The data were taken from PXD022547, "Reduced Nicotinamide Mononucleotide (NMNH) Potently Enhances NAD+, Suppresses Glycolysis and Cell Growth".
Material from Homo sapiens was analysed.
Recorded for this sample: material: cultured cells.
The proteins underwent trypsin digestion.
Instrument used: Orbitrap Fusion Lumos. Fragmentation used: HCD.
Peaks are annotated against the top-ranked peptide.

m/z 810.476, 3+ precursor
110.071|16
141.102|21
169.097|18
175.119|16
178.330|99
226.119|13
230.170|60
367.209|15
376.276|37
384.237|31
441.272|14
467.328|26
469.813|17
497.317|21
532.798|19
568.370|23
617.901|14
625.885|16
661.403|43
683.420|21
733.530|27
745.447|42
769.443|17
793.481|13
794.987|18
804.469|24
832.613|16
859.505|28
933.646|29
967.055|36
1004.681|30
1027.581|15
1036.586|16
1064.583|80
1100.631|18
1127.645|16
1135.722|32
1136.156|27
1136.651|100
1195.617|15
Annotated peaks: 376.276 is y1, 733.530 is y2, 832.613 is y3, 933.646 is y4, 467.328 is y4++, 1004.681 is y5, 1135.722 is y6, 568.370 is y6++, 617.901 is y7++, 683.420 is y8++, 769.443 is y10++, 967.055 is y15++, 384.237 is b3, 497.317 is b4, 793.481 is b8, 1064.583 is b11, 532.798 is b11++, 1195.617 is b12, 1027.581 is b18++, 367.209 is b3-NH3, 1036.586 is a11, 804.469 is precursor-H2O+++, 141.102 is int. PA-CO, 169.097 is int. PA, 230.170 is whole tag
Hits:
  LNRLPAAGVGDMVMATVK(+229.16)K(+229.16)	confident
Modifications: a TMT 6/10/11-plex tag on K18 and a TMT 6/10/11-plex tag on K19
Formula: C101[13C]8H191N27[15N]2O28S2
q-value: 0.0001
Protein: Large ribosomal subunit protein uL14 (RPL23, P62829)
Location: 49-67
Order taken from the database: L1-R3, P5-G8, G10-D11